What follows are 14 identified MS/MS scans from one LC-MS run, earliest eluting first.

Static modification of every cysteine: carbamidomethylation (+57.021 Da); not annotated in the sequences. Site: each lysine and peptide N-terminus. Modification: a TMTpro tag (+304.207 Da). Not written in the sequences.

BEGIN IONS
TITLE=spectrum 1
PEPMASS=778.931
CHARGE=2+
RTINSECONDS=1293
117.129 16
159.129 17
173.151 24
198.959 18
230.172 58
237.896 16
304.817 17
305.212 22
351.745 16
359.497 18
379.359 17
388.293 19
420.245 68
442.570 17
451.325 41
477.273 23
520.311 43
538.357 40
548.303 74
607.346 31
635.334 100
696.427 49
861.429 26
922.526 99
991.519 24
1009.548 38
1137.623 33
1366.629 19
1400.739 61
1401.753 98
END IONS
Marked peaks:
m/z 451.33: y1
m/z 538.36: y2
m/z 696.43: y4
m/z 922.53: y6
m/z 1009.55: y7
m/z 1137.62: y9
m/z 420.25: b1
m/z 477.27: b2
m/z 548.30: b3
m/z 635.33: b4
m/z 861.43: b6
m/z 520.31: a3
m/z 607.35: a4
Candidate: DGASPEGTSK (confidence 99%)
Bonds covered: 7 of 9 | Organism: Mus musculus

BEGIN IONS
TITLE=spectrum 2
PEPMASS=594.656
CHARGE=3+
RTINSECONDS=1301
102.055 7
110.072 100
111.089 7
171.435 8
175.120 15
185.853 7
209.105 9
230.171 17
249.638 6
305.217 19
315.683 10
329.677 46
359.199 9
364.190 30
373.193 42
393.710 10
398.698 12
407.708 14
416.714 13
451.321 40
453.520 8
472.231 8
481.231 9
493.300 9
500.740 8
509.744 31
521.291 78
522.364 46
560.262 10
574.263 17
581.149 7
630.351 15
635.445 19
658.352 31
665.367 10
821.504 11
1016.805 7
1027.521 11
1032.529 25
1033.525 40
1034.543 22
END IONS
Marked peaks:
m/z 451.32: y1
m/z 522.36: y2
m/z 635.45: y3
m/z 821.50: y5
m/z 521.29: b2
m/z 658.35: b3
m/z 329.68: b3++
m/z 373.19: b4++
m/z 416.71: b5++
m/z 481.23: b6++
m/z 509.74: b7++
m/z 574.26: b8++
m/z 364.19: b4-H2O++
m/z 407.71: b5-H2O++
m/z 472.23: b6-H2O++
m/z 500.74: b7-H2O++
m/z 493.30: a2
m/z 630.35: a3
m/z 102.06: immonium E
m/z 110.07: immonium H
m/z 305.22: whole tag
Candidate: SEHSSEGELAK (confidence 99%)
Bonds covered: 9 of 10 | Organism: Mus musculus

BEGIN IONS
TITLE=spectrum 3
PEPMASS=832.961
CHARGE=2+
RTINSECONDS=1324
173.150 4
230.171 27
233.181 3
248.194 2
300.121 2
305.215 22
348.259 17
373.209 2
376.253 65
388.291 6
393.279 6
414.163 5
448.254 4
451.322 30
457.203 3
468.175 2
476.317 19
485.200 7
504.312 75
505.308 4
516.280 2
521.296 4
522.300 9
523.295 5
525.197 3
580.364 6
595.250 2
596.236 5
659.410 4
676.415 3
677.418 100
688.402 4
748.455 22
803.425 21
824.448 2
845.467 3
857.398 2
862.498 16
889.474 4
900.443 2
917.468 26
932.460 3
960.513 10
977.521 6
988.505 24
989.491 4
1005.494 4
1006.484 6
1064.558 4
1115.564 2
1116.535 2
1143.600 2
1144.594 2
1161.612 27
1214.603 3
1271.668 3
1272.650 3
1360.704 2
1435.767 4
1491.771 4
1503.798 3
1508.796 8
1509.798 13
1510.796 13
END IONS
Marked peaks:
m/z 451.32: y1
m/z 580.36: y2
m/z 677.42: y3
m/z 748.46: y4
m/z 862.50: y5
m/z 977.52: y6
m/z 1064.56: y7
m/z 1161.61: y8
m/z 376.25: b1
m/z 504.31: b2
m/z 688.40: b4
m/z 803.43: b5
m/z 917.47: b6
m/z 988.51: b7
m/z 1214.60: b9
m/z 659.41: y3-H2O
m/z 845.47: y5-NH3
m/z 1143.60: y8-H2O
m/z 1144.59: y8-NH3
m/z 1271.67: y9-H2O
m/z 1272.65: y9-NH3
m/z 900.44: b6-NH3
m/z 348.26: a1
m/z 476.32: a2
m/z 889.47: a6
m/z 960.51: a7
m/z 824.45: prec-NH3++
m/z 300.12: int. PSD
m/z 414.16: int. PSDN
m/z 485.20: int. PSDNA
m/z 305.22: whole tag
Candidate: AQPSDNAPEK (confidence 99%)
Bonds covered: 9 of 9 | Organism: Mus musculus

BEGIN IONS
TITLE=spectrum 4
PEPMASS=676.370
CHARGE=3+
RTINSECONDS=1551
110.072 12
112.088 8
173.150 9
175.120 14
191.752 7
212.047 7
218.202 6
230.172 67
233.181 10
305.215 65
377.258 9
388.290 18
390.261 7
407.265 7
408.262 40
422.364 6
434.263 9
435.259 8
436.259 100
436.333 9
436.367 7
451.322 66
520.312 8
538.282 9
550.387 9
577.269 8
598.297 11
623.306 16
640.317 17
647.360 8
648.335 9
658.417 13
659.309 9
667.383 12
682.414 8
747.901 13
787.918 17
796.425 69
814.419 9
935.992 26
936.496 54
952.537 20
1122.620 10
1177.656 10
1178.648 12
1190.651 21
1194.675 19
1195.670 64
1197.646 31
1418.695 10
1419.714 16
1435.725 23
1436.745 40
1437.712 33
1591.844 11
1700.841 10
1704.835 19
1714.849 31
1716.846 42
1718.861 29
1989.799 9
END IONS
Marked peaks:
m/z 451.32: y1
m/z 667.38: y3
m/z 952.54: y6
m/z 747.90: y11++
m/z 1591.84: y12
m/z 796.43: y12++
m/z 436.26: b1
m/z 538.28: b7++
m/z 787.92: y12-NH3++
m/z 408.26: a1
m/z 112.09: immonium R-NH3
m/z 305.22: whole tag
Candidate: MPPASMRPSTSEK (confidence 90%)
Bonds covered: 5 of 12 | Organism: Mus musculus

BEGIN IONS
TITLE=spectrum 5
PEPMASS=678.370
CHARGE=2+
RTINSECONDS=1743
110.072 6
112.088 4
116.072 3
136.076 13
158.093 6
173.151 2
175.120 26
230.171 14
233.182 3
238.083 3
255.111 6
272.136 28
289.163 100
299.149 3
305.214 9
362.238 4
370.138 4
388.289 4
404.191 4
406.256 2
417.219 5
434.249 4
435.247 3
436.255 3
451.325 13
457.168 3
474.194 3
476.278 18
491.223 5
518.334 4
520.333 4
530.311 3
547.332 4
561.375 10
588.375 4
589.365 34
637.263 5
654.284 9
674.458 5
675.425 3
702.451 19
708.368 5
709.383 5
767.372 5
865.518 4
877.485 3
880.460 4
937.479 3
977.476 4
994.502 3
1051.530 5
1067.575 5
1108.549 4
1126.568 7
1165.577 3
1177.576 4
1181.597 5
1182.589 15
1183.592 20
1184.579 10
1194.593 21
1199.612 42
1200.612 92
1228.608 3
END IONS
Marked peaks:
m/z 175.12: y1
m/z 289.16: y2
m/z 404.19: y3
m/z 491.22: y4
m/z 654.28: y5
m/z 767.37: y6
m/z 880.46: y7
m/z 994.50: y8
m/z 362.24: b1
m/z 476.28: b2
m/z 589.37: b3
m/z 702.45: b4
m/z 865.52: b5
m/z 1067.58: b7
m/z 158.09: y1-NH3
m/z 272.14: y2-NH3
m/z 474.19: y4-NH3
m/z 637.26: y5-NH3
m/z 977.48: y8-NH3
m/z 561.38: a3
m/z 674.46: a4
m/z 112.09: immonium R-NH3
m/z 136.08: immonium Y
m/z 305.21: whole tag
Candidate: GNLIYSDNR (confidence 99%)
Bonds covered: 8 of 8 | Organism: Mus musculus

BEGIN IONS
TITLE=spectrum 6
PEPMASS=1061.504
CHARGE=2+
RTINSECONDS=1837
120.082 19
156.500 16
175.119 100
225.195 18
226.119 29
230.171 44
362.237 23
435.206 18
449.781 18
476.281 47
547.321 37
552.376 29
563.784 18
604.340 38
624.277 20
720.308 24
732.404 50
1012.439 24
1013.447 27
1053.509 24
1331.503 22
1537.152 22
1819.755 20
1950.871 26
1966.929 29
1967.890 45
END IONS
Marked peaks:
m/z 175.12: y1
m/z 435.21: y3
m/z 1012.44: y9
m/z 362.24: b1
m/z 476.28: b2
m/z 547.32: b3
m/z 604.34: b4
m/z 732.40: b5
m/z 720.31: y6-NH3
m/z 120.08: immonium F
m/z 1013.45: y9 13C
Candidate: GNAGQTNYGFANSTMER (confidence 99%)
Bonds covered: 8 of 16 | Organism: Mus musculus

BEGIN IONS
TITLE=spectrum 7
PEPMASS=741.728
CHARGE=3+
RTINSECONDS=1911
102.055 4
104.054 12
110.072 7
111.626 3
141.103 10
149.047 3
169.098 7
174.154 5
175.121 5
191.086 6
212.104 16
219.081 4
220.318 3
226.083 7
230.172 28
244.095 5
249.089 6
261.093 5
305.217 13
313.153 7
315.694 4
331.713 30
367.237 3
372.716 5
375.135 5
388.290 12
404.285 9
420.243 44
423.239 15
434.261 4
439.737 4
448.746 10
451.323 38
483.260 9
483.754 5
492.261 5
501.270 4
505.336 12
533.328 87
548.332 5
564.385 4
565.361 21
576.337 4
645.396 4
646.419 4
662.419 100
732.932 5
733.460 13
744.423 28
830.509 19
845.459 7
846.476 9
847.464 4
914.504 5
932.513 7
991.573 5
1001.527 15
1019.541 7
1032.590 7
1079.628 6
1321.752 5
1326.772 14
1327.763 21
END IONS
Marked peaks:
m/z 451.32: y1
m/z 565.36: y2
m/z 662.42: y3
m/z 331.71: y3++
m/z 733.46: y4
m/z 367.24: y4++
m/z 830.51: y5
m/z 420.24: b1
m/z 533.33: b2
m/z 744.42: b4
m/z 845.46: b5
m/z 932.51: b6
m/z 1019.54: b7
m/z 548.33: y2-NH3
m/z 645.40: y3-NH3
m/z 914.50: b6-H2O
m/z 1001.53: b7-H2O
m/z 505.34: a2
m/z 141.10: int. PA-CO
m/z 169.10: int. PA
m/z 191.09: int. SM-CO
m/z 212.10: int. PN
m/z 219.08: int. SM
m/z 226.08: int. EN-H2O
m/z 244.10: int. EN
m/z 261.09: int. ME
m/z 313.15: int. PNT
m/z 375.14: int. MEN
m/z 102.06: immonium E
m/z 104.05: immonium M
m/z 305.22: whole tag
Candidate: DIPNTSSMENPAPNK (confidence 99%)
Bonds covered: 11 of 14

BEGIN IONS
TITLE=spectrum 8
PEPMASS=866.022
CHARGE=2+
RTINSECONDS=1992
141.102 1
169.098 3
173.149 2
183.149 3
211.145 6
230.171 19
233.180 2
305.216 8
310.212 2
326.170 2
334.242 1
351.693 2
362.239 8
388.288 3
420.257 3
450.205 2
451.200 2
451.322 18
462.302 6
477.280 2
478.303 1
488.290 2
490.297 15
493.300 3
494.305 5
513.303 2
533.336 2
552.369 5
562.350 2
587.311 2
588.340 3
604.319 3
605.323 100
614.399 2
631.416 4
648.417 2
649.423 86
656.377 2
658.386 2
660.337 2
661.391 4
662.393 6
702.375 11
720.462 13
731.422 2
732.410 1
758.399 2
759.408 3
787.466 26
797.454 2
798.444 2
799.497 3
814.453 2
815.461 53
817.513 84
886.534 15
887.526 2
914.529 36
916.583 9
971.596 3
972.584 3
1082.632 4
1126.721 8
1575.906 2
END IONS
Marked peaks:
m/z 451.32: y1
m/z 552.37: y2
m/z 649.42: y3
m/z 720.46: y4
m/z 817.51: y5
m/z 916.58: y6
m/z 1126.72: y8
m/z 362.24: b1
m/z 490.30: b2
m/z 605.32: b3
m/z 702.38: b4
m/z 815.46: b5
m/z 914.53: b6
m/z 631.42: y3-H2O
m/z 799.50: y5-H2O
m/z 587.31: b3-H2O
m/z 797.45: b5-H2O
m/z 334.24: a1
m/z 462.30: a2
m/z 787.47: a5
m/z 886.53: a6
m/z 141.10: int. PA-CO
m/z 169.10: int. PA
m/z 183.15: int. PL-CO
m/z 211.15: int. PL
m/z 310.21: int. PLV
m/z 326.17: int. DPL
m/z 478.30: int. PLVPA
m/z 305.22: whole tag
Candidate: GQDPLVPAPTK (confidence 99%)
Bonds covered: 10 of 10 | Organism: Mus musculus

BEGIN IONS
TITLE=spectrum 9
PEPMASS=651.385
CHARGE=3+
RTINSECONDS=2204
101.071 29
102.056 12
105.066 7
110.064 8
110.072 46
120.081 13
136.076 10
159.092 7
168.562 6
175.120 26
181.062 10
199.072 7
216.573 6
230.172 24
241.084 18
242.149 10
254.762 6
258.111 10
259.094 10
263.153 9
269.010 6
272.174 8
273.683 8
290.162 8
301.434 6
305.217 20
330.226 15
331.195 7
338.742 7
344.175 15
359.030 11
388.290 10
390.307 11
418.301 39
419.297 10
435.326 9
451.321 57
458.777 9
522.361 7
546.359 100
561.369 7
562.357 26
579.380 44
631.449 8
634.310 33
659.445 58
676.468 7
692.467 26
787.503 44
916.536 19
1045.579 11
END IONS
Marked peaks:
m/z 451.32: y1
m/z 579.38: y2
m/z 692.47: y3
m/z 418.30: b1
m/z 546.36: b2
m/z 659.45: b3
m/z 787.50: b4
m/z 916.54: b5
m/z 1045.58: b6
m/z 561.37: y2-H2O
m/z 562.36: y2-NH3
m/z 390.31: a1
m/z 631.45: a3
m/z 241.08: int. EE-H2O
m/z 242.15: int. QL
m/z 258.11: int. QE
m/z 259.09: int. EE
m/z 101.07: immonium Q
m/z 102.06: immonium E
m/z 305.22: whole tag
Candidate: LQLQEESQLQK (confidence 99%)
Bonds covered: 9 of 10 | Organism: Mus musculus

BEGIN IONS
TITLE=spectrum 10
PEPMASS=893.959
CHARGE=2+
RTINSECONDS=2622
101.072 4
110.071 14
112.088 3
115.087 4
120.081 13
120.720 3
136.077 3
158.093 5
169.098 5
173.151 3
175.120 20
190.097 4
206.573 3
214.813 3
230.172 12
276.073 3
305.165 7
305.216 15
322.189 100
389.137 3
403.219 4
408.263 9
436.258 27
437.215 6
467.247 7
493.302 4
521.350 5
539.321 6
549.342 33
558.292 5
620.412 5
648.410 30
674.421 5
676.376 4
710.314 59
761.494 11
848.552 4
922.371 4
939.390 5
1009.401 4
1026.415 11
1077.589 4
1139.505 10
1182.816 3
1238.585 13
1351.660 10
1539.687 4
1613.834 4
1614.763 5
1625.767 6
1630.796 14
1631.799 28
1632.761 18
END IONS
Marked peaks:
m/z 175.12: y1
m/z 322.19: y2
m/z 437.22: y3
m/z 710.31: y6
m/z 939.39: y9
m/z 1026.42: y10
m/z 1139.51: y11
m/z 1238.59: y12
m/z 1351.66: y13
m/z 436.26: b1
m/z 549.34: b2
m/z 648.41: b3
m/z 761.49: b4
m/z 1077.59: b8
m/z 158.09: y1-NH3
m/z 305.17: y2-NH3
m/z 922.37: y9-NH3
m/z 1009.40: y10-NH3
m/z 408.26: a1
m/z 521.35: a2
m/z 620.41: a3
m/z 112.09: immonium R-NH3
m/z 120.08: immonium F
m/z 305.22: whole tag
Candidate: MLVISGGDGSEDFR (confidence 99%)
Bonds covered: 9 of 13 | Organism: Mus musculus

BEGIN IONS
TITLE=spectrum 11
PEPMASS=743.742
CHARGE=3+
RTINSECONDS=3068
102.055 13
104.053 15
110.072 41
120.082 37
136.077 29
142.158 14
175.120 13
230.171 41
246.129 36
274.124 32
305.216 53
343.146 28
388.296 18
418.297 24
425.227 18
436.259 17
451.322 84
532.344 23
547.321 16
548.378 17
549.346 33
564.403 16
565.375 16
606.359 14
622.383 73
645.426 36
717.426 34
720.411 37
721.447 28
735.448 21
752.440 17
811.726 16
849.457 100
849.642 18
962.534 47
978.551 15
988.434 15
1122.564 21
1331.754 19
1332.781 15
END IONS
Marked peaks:
m/z 451.32: y1
m/z 622.38: y3
m/z 721.45: y4
m/z 436.26: b1
m/z 549.35: b2
m/z 606.36: b3
m/z 720.41: b4
m/z 849.46: b5
m/z 962.53: b6
m/z 1122.56: b7
m/z 246.13: int. IC-CO
m/z 274.12: int. IC
m/z 102.06: immonium E
m/z 104.05: immonium M
m/z 305.22: whole tag
Candidate: MLGNEICLCIVGNK (confidence 99%)
Bonds covered: 10 of 13 | Organism: Mus musculus

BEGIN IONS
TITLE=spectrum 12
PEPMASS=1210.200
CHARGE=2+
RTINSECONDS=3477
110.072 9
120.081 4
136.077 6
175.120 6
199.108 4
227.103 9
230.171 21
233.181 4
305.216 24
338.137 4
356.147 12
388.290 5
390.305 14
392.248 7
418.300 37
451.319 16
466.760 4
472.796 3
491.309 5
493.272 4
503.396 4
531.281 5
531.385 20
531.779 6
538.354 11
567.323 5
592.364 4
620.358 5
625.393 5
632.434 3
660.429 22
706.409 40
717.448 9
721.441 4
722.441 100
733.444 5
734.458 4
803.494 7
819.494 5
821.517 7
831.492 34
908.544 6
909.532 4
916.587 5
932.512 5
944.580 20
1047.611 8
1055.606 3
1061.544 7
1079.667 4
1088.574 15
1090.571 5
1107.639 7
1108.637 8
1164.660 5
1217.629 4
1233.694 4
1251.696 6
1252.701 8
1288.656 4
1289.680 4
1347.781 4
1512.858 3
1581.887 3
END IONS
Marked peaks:
m/z 451.32: y1
m/z 538.35: y2
m/z 625.39: y3
m/z 722.44: y4
m/z 821.52: y5
m/z 908.54: y6
m/z 1055.61: y7
m/z 418.30: b1
m/z 531.39: b2
m/z 660.43: b3
m/z 717.45: b4
m/z 831.49: b5
m/z 944.58: b6
m/z 1107.64: b7
m/z 1164.66: b8
m/z 1251.70: b9
m/z 803.49: y5-H2O
m/z 1233.69: b9-H2O
m/z 390.31: a1
m/z 503.40: a2
m/z 632.43: a3
m/z 916.59: a6
m/z 120.08: immonium F
m/z 136.08: immonium Y
m/z 305.22: whole tag
m/z 1108.64: b7 13C
m/z 1252.70: b9 13C
Candidate: LLEGNLYGSLFSVPSSK (confidence 99%)
Bonds covered: 16 of 16 | Organism: Mus musculus

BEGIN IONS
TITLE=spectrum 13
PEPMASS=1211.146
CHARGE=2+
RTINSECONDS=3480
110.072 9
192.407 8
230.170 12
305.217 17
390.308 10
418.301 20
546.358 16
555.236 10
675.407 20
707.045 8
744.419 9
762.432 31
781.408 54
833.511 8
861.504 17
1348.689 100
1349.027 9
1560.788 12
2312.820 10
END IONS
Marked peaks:
m/z 555.24: y4
m/z 781.41: y6
m/z 1348.69: y11
m/z 1560.79: y13
m/z 418.30: b1
m/z 546.36: b2
m/z 675.41: b3
m/z 762.43: b4
m/z 861.50: b5
m/z 744.42: b4-H2O
m/z 390.31: a1
m/z 833.51: a5
m/z 305.22: whole tag
Candidate: LQESVPDPELIDLIYCGR (confidence 90%)
Bonds covered: 8 of 17 | Organism: Mus musculus

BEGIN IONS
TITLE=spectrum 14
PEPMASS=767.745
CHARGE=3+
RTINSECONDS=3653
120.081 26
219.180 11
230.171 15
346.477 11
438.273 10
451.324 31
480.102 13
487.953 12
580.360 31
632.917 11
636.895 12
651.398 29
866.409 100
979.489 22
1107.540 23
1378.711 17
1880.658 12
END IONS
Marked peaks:
m/z 451.32: y1
m/z 580.36: y2
m/z 651.40: y3
m/z 866.41: b4
m/z 979.49: b5
m/z 1107.54: b6
Candidate: WMEDIQMAIDLAEK (confidence 90%)
Bonds covered: 6 of 13 | Organism: Mus musculus

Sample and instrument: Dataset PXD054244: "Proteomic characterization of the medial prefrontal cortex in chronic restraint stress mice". The sample under study is from Mus musculus. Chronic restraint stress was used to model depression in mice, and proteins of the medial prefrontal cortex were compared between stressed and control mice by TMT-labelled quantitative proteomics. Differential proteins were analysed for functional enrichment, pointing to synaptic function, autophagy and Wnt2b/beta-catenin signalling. Medial prefrontal cortex lysed in SDS buffer with protease inhibitors, reduced with DTT, alkylated with iodoacetamide, acetone precipitated, digested, TMT labelled; LC-MS/MS on Orbitrap Fusion Lumos. Experimental condition: material: medial prefrontal cortex. Proteins were subjected to digestion with trypsin. Spectra from Orbitrap Fusion Lumos.